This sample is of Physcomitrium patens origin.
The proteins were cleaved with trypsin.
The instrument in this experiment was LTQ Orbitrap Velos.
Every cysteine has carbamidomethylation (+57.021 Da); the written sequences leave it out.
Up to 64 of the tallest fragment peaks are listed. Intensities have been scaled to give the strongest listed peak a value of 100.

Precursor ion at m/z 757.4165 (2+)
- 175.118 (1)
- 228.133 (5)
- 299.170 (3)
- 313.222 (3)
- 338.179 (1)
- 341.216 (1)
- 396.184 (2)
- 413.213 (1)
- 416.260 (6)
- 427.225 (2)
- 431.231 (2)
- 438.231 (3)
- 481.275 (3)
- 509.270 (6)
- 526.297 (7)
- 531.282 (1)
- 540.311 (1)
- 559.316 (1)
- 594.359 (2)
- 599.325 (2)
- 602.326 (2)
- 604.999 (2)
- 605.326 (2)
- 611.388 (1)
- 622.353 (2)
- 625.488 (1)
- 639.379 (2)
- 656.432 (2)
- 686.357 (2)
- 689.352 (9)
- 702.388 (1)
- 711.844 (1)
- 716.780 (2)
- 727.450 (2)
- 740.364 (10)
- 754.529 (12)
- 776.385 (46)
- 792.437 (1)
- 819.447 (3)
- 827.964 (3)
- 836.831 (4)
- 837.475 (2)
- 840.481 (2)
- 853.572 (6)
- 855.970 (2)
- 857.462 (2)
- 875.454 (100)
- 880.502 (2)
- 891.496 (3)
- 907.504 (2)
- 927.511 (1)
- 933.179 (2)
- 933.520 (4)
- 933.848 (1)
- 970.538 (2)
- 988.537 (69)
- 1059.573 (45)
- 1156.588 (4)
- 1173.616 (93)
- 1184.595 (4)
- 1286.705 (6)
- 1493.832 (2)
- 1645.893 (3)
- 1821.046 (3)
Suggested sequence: VGAINAIVSSADVAAR
Confidence in the match: 0.90
Runners-up: none close
Formula: C64H112N20O22
Calculated mass: 1512.8260 Da
Precursor mass error: -5.0 ppm
Share of listed intensity explained: 79%
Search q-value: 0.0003
Precursor neutral mass: 1512.818 Da
Order taken from the database: V1-A3, V13-A15
Peaks accounted for:
175.118: y1
228.133: b3
299.170: internal-AIN
313.222: a4
341.216: b4
416.260: y4
438.231: y9++
509.270: b6-NH3
526.297: b6
531.282: y5
602.326: y6
611.388: a7
622.353: b7-NH3
639.379: b7
689.352: y7
776.385: y8
875.454: y9
988.537: y10
1059.573: y11
1156.588: y12-NH3
1173.616: y12
1286.705: y13